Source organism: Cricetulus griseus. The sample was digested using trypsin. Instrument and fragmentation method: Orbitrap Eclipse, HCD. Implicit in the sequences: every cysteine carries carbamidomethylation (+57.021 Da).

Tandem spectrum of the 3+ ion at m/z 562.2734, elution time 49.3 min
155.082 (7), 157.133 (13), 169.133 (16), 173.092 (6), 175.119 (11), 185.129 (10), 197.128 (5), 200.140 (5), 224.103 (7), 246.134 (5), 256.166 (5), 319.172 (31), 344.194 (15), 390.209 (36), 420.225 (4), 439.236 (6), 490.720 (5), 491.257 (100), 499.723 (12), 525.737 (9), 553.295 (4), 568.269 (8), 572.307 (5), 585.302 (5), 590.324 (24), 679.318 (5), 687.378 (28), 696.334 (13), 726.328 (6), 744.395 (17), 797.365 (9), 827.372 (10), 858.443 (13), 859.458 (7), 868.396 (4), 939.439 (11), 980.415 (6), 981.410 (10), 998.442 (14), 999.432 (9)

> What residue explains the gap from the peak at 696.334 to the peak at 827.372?
Observed 131.038, residue mass 131.040, matched to methionine (M).

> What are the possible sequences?
KFYEQMNGPVTAGSR
Confidence in the match: 99%

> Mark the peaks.
m/z 155.082: GP internal
m/z 169.133: PV-CO internal
m/z 173.092: TA internal
m/z 175.119: y1
m/z 197.128: PV internal
m/z 246.134: y5++
m/z 319.172: y3
m/z 344.194: y7++
m/z 390.209: y4
m/z 439.236: b3
m/z 490.720: b8-H2O++
m/z 491.257: y5
m/z 499.723: b8++
m/z 590.324: y6
m/z 687.378: y7
m/z 696.334: b5
m/z 744.395: y8
m/z 827.372: b6
m/z 858.443: y9
m/z 981.410: b8-NH3
m/z 998.442: b8